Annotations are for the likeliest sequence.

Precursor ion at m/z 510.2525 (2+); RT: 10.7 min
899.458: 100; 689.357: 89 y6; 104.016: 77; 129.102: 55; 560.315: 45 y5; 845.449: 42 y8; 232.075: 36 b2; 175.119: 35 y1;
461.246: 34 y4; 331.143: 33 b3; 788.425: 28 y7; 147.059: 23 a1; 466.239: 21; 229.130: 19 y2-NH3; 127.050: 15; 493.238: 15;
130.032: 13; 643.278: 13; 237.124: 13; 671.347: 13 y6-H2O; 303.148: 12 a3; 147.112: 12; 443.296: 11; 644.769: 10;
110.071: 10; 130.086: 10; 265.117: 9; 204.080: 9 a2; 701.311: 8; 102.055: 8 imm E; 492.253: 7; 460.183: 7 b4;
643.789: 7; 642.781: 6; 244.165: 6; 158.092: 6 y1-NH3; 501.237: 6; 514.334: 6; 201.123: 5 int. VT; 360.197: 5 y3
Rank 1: C[Propionamide]GVEVTNAR [90%]
Formula: C40H70N14O15S
Share of listed intensity explained: 51%
Backbone bonds with an ion: 7 of 8
Taxon: Akkermansia muciniphila
Order not fixed by the main ion series: N7-A8

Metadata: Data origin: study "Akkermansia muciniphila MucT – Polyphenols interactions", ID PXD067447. The biological material was derived from Akkermansia muciniphila ATCC BAA-835. Experimental condition: strain: MucT (ATCC BAA-835); material: cells; medium: basal medium; treatment: vehicle control; time: 21 h. Digestion protease: trypsin. The fragmentation method was HCD, and the measurements were made on Orbitrap Exploris 480.